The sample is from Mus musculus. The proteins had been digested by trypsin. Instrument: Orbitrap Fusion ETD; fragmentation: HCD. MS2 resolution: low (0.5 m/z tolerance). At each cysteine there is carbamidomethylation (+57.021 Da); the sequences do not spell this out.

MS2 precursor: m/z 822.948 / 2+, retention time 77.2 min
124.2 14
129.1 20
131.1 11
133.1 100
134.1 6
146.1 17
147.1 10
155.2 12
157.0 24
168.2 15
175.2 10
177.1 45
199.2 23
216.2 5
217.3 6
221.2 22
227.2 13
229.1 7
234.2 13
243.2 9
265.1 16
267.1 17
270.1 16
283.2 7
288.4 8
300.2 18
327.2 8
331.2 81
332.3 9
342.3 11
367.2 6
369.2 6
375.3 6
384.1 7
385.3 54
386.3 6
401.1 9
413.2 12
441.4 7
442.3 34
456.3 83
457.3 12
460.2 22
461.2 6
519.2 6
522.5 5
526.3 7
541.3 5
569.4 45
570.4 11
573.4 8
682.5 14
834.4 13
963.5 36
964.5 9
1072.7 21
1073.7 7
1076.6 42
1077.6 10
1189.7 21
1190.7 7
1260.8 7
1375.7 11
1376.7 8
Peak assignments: y1 +K (147.1), y2 +S (234.2), y3 +P (331.2), y4 +E (460.2), y5 +L (573.4), y7 +NF (834.4), y8 +E (963.5), y9 +I (1076.6), y10 +L (1189.7), y11 +A (1260.8), y12 +D (1375.7), b1 +[Carbamyl]-L (157.0), b2 +I (270.1), b3 +D (385.3), b4 +A (456.3), b5 +L (569.4), b6 +I (682.5), b9 +ENF (1072.7), y2-H2O (216.2), y2-NH3 (217.3), y4-H2O (442.3), b3-H2O (367.2), a5 (541.3), a1 or y1-H2O (129.1), b3 13C (386.3), b4 13C (457.3), y4 13C (461.2), b5 13C (570.4), y8 13C (964.5), b9 13C (1073.7), y9 13C (1077.6), y10 13C (1190.7), y12 13C (1376.7)
Hits:
1. [Carbamyl]-LIDALIENFLEPSK [90%]
Formula: C75H121N17O24 | Calculated monoisotopic mass: 1643.8770 Da | Bonds covered: 12 of 13 | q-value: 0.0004 | Protein match: Glucose 1,6-bisphosphate synthase (Pgm2l1, Q8CAA7) | Location: 600-613 | Measured neutral mass: 1643.881 Da | Order not fixed by the main ion series: N8-F9